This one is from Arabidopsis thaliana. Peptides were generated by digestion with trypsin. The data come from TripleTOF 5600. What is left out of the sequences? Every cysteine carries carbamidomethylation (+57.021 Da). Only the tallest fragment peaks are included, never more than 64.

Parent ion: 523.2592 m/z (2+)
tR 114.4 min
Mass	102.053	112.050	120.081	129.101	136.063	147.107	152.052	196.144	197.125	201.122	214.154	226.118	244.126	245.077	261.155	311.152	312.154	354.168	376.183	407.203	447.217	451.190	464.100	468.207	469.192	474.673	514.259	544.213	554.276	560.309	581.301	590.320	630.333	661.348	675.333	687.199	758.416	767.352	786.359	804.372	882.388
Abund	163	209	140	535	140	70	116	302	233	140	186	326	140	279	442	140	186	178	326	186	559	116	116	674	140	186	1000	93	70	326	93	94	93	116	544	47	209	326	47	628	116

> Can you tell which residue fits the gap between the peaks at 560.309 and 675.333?
Measured gap 115.024 versus residue mass 115.027: a match to aspartate (D).

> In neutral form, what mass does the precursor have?
The neutral mass is 1044.504 Da, from (m/z − 1.00728) × 2.

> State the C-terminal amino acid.
Lysine (K)

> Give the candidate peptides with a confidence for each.
QLEDIADNK
Match confidence: 0.99
Not ruled out: nothing close

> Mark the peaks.
prec-H2O++ = 514.259, b4-H2O = 468.207, y7 = 804.372, y4 = 447.217, y6 = 675.333, y1-H2O = 129.101, y2 = 261.155, y3 = 376.183, y5 = 560.309, b7-H2O = 767.352, internal-ED = 245.077, a2 = 214.154, b3-NH3 = 354.168, y2-NH3 = 244.126, b4-NH3 = 469.192, b8-NH3 = 882.388, b5-H2O = 581.301, y7-H2O = 786.359